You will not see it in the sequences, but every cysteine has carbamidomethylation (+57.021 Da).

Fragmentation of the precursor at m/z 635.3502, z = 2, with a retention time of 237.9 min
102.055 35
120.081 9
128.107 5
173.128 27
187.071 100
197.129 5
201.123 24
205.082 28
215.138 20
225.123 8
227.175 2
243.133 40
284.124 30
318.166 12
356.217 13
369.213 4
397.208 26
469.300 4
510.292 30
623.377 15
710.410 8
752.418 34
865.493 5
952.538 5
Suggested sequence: VTPGEILIEIEG (very likely, 90%)
Chemical formula: C57H96N12O20
Calculated monoisotopic mass: 1268.6864 Da
Precursor error: -0.4 ppm
Intensity explained: 88%
Backbone bonds with an ion: 4 of 11
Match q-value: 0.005
Precursor neutral mass: 1268.686 Da
Residues whose order the peaks leave open: V1-T2, P3-L7, I8-E9, E11-G12
Ions assigned:
102.055 35 E immonium
120.081 9 unassigned
128.107 5 unassigned
173.128 27 a2
187.071 100 y2-H2O
197.129 5 unassigned
201.123 24 b2
205.082 28 y2
215.138 20 int. EI-CO
225.123 8 int. EI-H2O
227.175 2 int. IL
243.133 40 int. EI
284.124 30 int. PGE
318.166 12 y3
356.217 13 int. EIL
369.213 4 unassigned
397.208 26 int. PGEI
469.300 4 int. EILI
510.292 30 int. PGEIL
623.377 15 int. PGEILI
710.410 8 b7
752.418 34 unassigned
865.493 5 unassigned
952.538 5 b9

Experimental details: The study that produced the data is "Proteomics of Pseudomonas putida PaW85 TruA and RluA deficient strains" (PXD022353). Biological source: Pseudomonas putida KT2440. The digesting enzyme was trypsin. Measurements were performed with LTQ Orbitrap XL as the instrument.